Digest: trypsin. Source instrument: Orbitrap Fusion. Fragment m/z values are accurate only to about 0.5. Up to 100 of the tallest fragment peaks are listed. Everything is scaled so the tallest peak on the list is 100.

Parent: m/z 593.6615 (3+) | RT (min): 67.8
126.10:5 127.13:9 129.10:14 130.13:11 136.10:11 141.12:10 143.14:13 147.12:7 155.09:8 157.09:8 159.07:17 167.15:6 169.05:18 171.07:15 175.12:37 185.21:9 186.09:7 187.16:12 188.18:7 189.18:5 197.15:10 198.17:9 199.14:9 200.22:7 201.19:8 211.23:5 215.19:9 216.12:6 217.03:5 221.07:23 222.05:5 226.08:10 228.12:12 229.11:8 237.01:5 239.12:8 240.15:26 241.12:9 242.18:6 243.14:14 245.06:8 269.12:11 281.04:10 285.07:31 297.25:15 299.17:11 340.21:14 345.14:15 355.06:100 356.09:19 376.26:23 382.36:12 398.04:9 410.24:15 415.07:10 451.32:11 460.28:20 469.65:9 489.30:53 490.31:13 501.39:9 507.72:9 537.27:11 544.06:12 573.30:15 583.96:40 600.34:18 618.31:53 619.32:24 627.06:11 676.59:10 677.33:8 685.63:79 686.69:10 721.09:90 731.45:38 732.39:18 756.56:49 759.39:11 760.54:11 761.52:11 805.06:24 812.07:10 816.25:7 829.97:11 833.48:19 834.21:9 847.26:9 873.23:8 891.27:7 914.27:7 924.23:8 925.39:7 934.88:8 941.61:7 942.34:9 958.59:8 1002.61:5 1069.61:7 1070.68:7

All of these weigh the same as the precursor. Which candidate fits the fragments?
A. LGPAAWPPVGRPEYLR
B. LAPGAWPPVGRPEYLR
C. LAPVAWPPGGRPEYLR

Final answer: A, LGPAAWPPVGRPEYLR.

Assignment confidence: almost certain, 99%
Peak annotations: 175.12 (y1); 451.32 (y3); 677.33 (y5); 544.06 (y9++); 685.63 (y11++); 721.09 (y12++); 756.56 (y13++); 805.06 (y14++); 171.07 (b2); 410.24 (b5); 600.34 (b12++); 157.09 (y1-H2O); 1069.61 (y9-NH3); 143.14 (a2); 240.15 (a3); 833.48 (y6 or y15++); 136.10 (immonium Y); 159.07 (immonium W)